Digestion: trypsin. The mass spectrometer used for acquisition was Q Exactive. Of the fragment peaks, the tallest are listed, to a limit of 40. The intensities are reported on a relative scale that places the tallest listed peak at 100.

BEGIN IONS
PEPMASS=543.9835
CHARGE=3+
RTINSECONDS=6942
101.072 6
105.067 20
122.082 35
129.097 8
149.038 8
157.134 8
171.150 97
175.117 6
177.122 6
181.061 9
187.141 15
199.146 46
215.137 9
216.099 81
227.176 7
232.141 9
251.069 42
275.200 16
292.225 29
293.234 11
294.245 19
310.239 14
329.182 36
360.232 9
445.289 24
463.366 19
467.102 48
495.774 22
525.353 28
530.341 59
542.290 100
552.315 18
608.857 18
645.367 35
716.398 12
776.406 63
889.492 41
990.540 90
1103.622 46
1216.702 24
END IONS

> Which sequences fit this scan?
{"VVSQLLTLMDGLKGR": 0.99}

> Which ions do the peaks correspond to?
- a2, 171.150
- y9, 990.540
- int. SQ, 216.099
- y7, 776.406
- y5, 530.341
- y10, 1103.622
- b2, 199.146
- y8, 889.492
- int. SQL, 329.182
- y6, 645.367
- y11, 1216.702
- y9++, 495.774
- y10++, 552.315
- y11++, 608.857
- y13++, 716.398
- int. LT, 215.137
- y3, 360.232
- y2, 232.141
- int. LL, 227.176
- immonium Q, 101.072
- y1, 175.117

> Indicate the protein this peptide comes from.
Uncharacterized protein (GSPATT00021903001, A0E0B8), residues 337 to 351 (shared; other genes: 1).

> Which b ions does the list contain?
b2.

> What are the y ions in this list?
y1, y2, y3, y5, y6, y7, y8, y9, y10, y11 and y13.